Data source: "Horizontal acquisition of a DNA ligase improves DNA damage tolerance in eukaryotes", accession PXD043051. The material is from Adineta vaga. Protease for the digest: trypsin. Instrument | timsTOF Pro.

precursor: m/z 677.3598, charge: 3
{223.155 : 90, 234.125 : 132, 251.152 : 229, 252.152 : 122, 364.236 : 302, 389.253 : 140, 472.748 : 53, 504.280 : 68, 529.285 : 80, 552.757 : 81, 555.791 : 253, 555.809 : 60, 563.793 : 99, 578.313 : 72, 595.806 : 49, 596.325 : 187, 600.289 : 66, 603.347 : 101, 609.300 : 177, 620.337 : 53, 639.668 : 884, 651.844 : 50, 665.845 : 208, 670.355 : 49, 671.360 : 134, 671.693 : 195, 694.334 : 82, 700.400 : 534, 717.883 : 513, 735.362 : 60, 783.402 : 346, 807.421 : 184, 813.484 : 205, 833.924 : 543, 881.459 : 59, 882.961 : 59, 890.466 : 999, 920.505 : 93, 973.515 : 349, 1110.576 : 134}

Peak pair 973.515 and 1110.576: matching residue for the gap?
The peaks are 137.061 apart, matching histidine (H) with residue mass 137.059.

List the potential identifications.
IHLTMPNIHC[Carbamidomethyl]LPVDLTR - fairly high, 95%

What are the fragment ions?
389.253 [y3 +LTR], 504.280 [y4 +D], 603.347 [y5 +V], 700.400 [y6 +P], 813.484 [y7 +L], 973.515 [y8 +C[Carbamidomethyl]], 1110.576 [y9 +H], 555.791 [y9^2+], 717.883 [y12^2+ +PNI], 783.402 [y13^2+ +M], 833.924 [y14^2+ +T], 890.466 [y15^2+ +L], 639.668 [y16^3+ +H], 251.152 [b2 +IH], 364.236 [b3 +L], 596.325 [b5 +TM], 807.421 [b7 +PN], 920.505 [b8 +I], 529.285 [b9^2+ +H], 609.300 [b10^2+ +C[Carbamidomethyl]], 665.845 [b11^2+ +L], 881.459 [y15-H2O^2+], 578.313 [b5-H2O], 223.155 [a2], 671.360 [p-H2O^3+], 671.693 [p-NH3^3+], 735.362 [int(PNIHC[Carbamidomethyl]L)]